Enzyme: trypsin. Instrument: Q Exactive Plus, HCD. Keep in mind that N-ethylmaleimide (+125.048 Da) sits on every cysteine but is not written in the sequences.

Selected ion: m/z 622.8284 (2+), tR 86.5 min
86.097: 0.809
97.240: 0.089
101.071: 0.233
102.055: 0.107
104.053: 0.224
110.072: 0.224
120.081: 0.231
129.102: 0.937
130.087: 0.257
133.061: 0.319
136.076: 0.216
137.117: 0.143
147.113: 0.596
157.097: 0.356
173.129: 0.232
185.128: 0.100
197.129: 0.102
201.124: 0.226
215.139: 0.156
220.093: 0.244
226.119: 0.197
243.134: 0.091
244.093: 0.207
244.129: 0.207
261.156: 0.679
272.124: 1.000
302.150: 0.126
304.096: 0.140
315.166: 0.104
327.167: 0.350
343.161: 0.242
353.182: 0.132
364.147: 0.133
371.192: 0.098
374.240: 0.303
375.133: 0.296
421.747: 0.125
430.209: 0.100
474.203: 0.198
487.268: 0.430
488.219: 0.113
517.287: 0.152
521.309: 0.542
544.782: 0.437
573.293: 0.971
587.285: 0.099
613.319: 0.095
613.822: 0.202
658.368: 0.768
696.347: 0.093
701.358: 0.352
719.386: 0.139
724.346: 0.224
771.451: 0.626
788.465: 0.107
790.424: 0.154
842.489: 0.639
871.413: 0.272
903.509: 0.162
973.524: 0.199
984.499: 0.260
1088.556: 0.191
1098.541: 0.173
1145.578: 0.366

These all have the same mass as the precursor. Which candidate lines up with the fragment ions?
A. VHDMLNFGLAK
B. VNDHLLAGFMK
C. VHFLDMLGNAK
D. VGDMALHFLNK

D, which is VGDMALHFLNK. Per candidate, the matched b and y ions number 4 for A, 4 for B, 4 for C and 22 for D.

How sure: firm
Ions assigned:
147.113	y1+
261.156	y2+
374.240	y3+
521.309	y4+
658.368	y5+
771.451	y6+
842.489	y7+
421.747	y7++
973.524	y8+
487.268	y8++
1088.556	y9+
544.782	y9++
1145.578	y10+
573.293	y10++
157.097	b2+
272.124	b3+
474.203	b5+
587.285	b6+
724.346	b7+
871.413	b8+
984.499	b9+
1098.541	b10+
130.087	y1-NH3+
129.102	a2+
244.129	a3+
696.347	a7+
613.822	parent-H2O++
185.128	int(AL)
304.096	int(GDM)
375.133	int(GDMA)
86.097	L/I immonium
104.053	M immonium
110.072	H immonium
120.081	F immonium